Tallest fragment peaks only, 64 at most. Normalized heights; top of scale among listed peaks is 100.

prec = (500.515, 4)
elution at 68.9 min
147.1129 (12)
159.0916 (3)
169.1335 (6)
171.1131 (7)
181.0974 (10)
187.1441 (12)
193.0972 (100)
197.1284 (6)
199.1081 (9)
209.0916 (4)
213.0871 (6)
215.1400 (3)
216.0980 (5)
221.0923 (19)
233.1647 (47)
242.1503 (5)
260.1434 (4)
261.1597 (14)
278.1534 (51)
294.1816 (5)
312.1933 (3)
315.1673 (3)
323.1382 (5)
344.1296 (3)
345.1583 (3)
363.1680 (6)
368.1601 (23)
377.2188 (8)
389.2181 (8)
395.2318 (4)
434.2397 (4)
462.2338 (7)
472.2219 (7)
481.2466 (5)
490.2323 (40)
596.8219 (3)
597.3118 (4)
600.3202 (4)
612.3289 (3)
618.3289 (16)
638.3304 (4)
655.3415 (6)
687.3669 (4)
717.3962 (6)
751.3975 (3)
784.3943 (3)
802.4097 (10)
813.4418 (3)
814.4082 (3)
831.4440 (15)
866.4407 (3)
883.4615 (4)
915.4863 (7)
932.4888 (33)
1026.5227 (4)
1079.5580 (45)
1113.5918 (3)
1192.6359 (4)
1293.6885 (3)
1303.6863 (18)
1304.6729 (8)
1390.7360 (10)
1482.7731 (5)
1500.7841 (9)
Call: GYFIQPTIFTNVKPDMK, firm, 99%
Calculated monoisotopic mass: 1998.0285 Da
Bonds covered: 14 of 16
Species: Sordaria macrospora
Measured neutral mass: 1998.031 Da
Explained peaks: 147.1129 = y1 | 278.1534 = y2 | 490.2323 = y4 | 618.3289 = y5 | 717.3962 = y6 | 831.4440 = y7 | 932.4888 = y8 | 1079.5580 = y9 | 1192.6359 = y10 | 596.8219 = y10^2 | 1293.6885 = y11 | 1390.7360 = y12 | 221.0923 = b2 | 368.1601 = b3 | 481.2466 = b4 | 260.1434 = y2-H2O | 472.2219 = y4-H2O | 600.3202 = y5-H2O | 814.4082 = y7-NH3 | 687.3669 = y12-NH3^2 | 1500.7841 = y13-H2O | 751.3975 = y13-NH3^2 | 193.0972 = a2 | 171.1131 = int. PT-CO | 181.0974 = int. PT-H2O | 187.1441 = int. TI-CO | 197.1284 = int. TI-H2O | 199.1081 = int. PT | 213.0871 = int. PD | 215.1400 = int. TI | 216.0980 = int. TN | 233.1647 = int. FI-CO | 242.1503 = int. IQ | 261.1597 = int. FI | 294.1816 = int. PTI-H2O | 312.1933 = int. PTI | 315.1673 = int. TNV | 344.1296 = int. PDM | 345.1583 = int. FTN-H2O | 363.1680 = int. FTN | 389.2181 = int. FIQ | 462.2338 = int. FTNV

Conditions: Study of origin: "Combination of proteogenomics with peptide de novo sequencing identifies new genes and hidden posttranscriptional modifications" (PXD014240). This one is from Sordaria macrospora. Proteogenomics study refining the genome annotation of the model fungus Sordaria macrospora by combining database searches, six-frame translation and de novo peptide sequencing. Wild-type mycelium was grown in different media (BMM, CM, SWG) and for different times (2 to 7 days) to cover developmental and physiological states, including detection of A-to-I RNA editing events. Experimental condition: strain: R19027 (wild type); genotype: wild type; genome: PRJNA391581; material: mycelium; time: 7 days; medium: BMM liquid medium; method: trypsin digestion, pH 8. The proteins were cleaved with trypsin.